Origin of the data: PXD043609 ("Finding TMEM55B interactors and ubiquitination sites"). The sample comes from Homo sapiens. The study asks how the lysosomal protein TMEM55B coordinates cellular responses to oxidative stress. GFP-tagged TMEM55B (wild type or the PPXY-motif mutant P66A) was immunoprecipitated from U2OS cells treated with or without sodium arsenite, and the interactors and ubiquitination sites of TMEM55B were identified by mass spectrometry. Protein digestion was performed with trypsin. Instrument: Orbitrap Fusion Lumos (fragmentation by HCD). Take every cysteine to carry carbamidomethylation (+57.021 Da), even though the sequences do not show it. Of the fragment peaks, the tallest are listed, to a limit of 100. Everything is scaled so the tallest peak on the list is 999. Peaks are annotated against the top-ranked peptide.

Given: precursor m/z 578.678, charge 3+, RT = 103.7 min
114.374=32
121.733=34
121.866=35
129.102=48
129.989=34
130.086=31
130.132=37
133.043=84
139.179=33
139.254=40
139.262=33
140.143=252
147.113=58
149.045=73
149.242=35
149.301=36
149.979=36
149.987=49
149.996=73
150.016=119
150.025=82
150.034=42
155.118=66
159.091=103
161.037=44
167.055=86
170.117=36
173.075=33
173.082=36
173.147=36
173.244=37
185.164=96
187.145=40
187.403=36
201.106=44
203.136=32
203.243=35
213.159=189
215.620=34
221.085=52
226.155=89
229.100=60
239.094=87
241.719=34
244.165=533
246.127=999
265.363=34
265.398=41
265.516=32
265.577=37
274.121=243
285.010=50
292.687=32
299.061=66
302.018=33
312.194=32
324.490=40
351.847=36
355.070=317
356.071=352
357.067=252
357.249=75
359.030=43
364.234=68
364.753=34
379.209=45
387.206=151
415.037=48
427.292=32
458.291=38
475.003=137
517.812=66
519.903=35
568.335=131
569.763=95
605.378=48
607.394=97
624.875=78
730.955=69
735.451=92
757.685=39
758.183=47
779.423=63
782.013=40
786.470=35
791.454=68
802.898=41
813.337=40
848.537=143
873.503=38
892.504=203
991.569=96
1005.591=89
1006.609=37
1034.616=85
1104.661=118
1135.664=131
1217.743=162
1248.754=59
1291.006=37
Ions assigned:
147.113 y1
244.165 y2
357.249 y3
607.394 y5
735.451 y6
848.537 y7
1034.616 y8
517.812 y8 2+
1135.664 y9
568.335 y9 2+
1248.754 y10
624.875 y10 2+
730.955 y12 2+
274.121 b2
387.206 b3
129.102 y1-H2O
130.086 y1-NH3
226.155 y2-H2O
133.043 a1
246.127 a2
364.234 int HLI
379.209 int IQH
427.292 int LVIT
159.091 imm W
Call: CILVITWIQHLIPK, secure, 99%
Mods: only the fixed ones | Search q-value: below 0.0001 | Protein: Proteasome activator complex subunit 2 (PSME2, Q9UL46) | Protein positions: 118-131 | Species: Homo sapiens | Neutral mass: 1733.012 Da | Order not fixed by the main ion series: C1-I2, H10-L11